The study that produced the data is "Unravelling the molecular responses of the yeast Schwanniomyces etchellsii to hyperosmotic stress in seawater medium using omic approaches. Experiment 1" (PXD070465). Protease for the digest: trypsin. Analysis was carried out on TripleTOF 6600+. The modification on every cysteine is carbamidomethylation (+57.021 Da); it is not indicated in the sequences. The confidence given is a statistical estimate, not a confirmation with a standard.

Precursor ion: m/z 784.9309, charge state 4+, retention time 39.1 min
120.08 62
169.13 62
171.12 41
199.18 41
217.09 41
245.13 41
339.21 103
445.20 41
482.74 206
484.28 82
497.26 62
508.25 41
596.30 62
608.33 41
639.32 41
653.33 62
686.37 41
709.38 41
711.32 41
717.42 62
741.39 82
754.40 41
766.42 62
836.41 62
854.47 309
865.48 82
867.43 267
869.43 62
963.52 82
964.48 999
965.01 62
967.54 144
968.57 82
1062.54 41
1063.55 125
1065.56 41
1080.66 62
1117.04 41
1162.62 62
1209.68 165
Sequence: NAGDKIAAILLEPIQGEAGIVVPPPDYFTK, 90%
Modified residues: none | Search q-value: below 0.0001 | Observed mass: 3135.694 Da
Fragment matches:
* 120.08 = imm(F)
* 482.74 = y8++
* 484.28 = b10++
* 653.33 = b7-NH3
* 741.39 = b8
* 854.47 = b9
* 867.43 = y7
* 964.48 = y8
* 967.54 = b10
* 1063.55 = y9
* 1080.66 = b11
* 1162.62 = y10
* 1209.68 = b12